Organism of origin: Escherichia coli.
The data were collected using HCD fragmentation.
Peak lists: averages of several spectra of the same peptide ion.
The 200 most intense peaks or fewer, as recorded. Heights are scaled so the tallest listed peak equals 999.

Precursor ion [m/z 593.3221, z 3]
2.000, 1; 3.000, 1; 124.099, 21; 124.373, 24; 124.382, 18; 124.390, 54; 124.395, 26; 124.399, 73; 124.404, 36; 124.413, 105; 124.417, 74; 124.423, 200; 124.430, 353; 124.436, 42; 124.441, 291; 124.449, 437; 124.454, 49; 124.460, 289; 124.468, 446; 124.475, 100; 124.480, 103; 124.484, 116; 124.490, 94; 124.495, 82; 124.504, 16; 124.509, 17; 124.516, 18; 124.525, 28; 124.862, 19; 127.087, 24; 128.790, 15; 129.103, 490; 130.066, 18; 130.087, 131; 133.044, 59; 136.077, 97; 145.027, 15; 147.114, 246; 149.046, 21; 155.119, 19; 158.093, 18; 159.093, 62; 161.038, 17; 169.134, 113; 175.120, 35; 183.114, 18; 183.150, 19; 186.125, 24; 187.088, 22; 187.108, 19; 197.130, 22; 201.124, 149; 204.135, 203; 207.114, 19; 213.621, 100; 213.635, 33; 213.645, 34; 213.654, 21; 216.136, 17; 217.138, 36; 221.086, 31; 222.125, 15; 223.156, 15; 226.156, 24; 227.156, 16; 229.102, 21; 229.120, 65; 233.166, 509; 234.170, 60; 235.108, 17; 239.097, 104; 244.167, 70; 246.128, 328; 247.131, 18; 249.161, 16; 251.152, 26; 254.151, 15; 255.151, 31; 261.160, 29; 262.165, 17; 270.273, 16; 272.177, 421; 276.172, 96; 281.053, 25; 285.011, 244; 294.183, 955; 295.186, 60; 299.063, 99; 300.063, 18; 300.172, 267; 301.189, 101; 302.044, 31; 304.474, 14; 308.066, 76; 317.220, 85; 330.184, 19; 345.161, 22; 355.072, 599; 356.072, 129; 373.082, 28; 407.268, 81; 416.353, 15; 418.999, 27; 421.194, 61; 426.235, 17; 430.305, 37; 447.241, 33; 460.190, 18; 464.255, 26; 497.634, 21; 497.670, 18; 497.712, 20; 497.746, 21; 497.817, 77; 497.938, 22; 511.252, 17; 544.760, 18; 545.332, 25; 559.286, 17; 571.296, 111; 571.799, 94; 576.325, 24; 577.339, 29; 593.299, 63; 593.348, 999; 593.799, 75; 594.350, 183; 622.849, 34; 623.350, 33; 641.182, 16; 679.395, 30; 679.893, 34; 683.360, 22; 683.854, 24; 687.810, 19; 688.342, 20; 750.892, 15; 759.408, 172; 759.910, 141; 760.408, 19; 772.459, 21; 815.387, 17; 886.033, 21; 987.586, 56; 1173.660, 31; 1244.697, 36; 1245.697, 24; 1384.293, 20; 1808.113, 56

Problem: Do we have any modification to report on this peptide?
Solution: Yes, the following: carbamidomethylation on C3.

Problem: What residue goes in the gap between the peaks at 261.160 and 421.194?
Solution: They sit 160.034 apart, and that matches cysteine (C) with carbamidomethylation (residue mass 160.031).

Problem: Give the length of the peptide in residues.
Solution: It contains 16 residues.

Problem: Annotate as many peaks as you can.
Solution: 129.103: y1-H2O, 130.087: y1-NH3, 133.044: immonium C(cam), 147.114: y1, 186.125: y2-H2O, 187.108: y2-NH3, 204.135: y2, 233.166: a2, 234.170: a2 iso1, 261.160: b2, 317.220: y3, 421.194: b3, 430.305: y4, 545.332: y5, 622.849: y12++, 623.350: y12++ iso1, 679.395: y13++, 679.893: y13++ iso1, 750.892: y14-NH3++, 759.408: y14++, 759.910: y14++ iso1, 760.408: y14++ iso2, 772.459: y7, 987.586: y9, 1173.660: y11, 1244.697: y12, 1245.697: y12 iso1

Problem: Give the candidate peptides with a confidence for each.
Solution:
  FIC[+57.0215]IADASKQVDILGK	0.99

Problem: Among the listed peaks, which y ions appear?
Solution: y1, y2, y3, y4, y5, y7, y9, y11, y12, y13 and y14.

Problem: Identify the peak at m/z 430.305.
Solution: m/z 430.305 is y4: the last 4 residues (ILGK), charge 1+.